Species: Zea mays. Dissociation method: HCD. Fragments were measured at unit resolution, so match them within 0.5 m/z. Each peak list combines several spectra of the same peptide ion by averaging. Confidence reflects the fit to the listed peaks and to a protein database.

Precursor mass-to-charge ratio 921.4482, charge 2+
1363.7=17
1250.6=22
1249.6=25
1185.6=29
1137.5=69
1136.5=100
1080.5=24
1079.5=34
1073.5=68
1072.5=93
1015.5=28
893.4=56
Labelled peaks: 893.4 (y7), 1079.5 (y8), 1136.5 (y9), 1249.6 (y10), 1363.7 (y11), 1080.5 (y8+i), 1137.5 (y9+i), 1250.6 (y10+i)
Best match: SIDYNLGWFM(ox)EPVVR
Conf.: strong
Mods: oxidation on M10
Formula: C85H124N20O24S
Theoretical neutral mass: 1840.8818 Da
Bond coverage: 5 of 14